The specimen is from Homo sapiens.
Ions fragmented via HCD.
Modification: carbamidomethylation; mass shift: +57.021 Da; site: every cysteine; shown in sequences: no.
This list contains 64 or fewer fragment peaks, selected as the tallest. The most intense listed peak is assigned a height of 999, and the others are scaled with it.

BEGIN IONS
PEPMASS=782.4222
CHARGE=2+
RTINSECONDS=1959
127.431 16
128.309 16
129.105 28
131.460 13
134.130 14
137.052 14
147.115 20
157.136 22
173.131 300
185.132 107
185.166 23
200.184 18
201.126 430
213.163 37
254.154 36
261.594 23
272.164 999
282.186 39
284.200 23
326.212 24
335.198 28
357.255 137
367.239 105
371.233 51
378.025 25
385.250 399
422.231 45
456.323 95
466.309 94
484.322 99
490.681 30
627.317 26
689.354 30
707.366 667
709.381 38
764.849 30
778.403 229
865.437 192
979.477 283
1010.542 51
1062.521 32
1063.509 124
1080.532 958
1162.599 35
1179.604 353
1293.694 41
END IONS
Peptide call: SLALVTNSAPTSSSTK (near certain, 99%)
Formula: C65H114N18O26; Precursor mass error: +9.4 ppm; Backbone bonds with an ion: 11 of 15; Species: Homo sapiens; Order not fixed by the main ion series: S1-L2, P10-S12, S14-T15
Peak assignments: 129.105 y1-H2O; 147.115 y1; 157.136 int. LA-CO; 173.131 a2; 185.132 int. LA; 185.166 int. LV-CO; 201.126 b2; 213.163 int. LV; 254.154 b3-H2O; 272.164 b3; 284.200 int. ALV; 335.198 y3; 357.255 a4; 367.239 b4-H2O; 385.250 b4; 422.231 y4; 456.323 a5; 466.309 b5-H2O; 484.322 b5; 689.354 y7-H2O; 707.366 y7; 778.403 y8; 865.437 y9; 979.477 y10; 1062.521 y11-H2O; 1063.509 y11-NH3; 1080.532 y11; 1179.604 y12